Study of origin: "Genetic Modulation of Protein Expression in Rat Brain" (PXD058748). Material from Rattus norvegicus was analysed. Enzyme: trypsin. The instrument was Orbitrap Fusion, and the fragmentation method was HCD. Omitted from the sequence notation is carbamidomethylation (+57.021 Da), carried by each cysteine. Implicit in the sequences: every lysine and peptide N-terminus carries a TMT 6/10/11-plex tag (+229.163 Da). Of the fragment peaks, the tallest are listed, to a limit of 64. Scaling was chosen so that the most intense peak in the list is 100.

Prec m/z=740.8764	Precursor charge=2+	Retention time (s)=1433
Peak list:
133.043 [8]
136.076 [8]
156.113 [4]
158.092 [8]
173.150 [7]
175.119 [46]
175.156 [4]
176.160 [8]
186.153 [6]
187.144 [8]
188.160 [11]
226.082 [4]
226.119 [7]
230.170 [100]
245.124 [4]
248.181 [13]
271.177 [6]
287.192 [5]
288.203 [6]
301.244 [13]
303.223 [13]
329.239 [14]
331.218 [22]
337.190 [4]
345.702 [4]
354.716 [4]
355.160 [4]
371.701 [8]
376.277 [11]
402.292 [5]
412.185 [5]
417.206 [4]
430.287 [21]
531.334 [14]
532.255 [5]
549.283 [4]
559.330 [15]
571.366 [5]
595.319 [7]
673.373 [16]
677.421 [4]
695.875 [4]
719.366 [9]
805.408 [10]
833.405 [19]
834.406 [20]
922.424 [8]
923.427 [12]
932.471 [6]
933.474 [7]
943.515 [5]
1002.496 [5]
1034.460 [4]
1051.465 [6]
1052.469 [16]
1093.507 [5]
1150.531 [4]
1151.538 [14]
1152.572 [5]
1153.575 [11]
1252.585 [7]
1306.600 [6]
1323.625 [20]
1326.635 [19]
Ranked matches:
1. TVENCVCTLR, probability 0.99
Mods: only the fixed ones
Chemical formula: C57[13C]4H106N17[15N]O20S2
Theoretical neutral mass: 1479.7377 Da
Share of listed intensity explained: 53%
Backbone bonds with an ion: 8 of 9
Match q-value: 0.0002
Neutral mass: 1479.738 Da
Fragment matches: 133.04: C(cam) immonium, 158.09: y1-NH3, 175.12: y1, 230.17: cleaved tag, 271.18: y2-NH3, 288.20: y2, 303.22: a1, 331.22: b1, 402.29: a2, 430.29: b2, 531.33: a3, 532.26: y4-NH3, 549.28: y4, 559.33: b3, 673.37: b4, 805.41: a5, 833.41: b5, 834.41: b5 isotope, 922.42: y7, 932.47: b6, 933.47: b6 isotope, 1051.47: y8, 1150.53: y9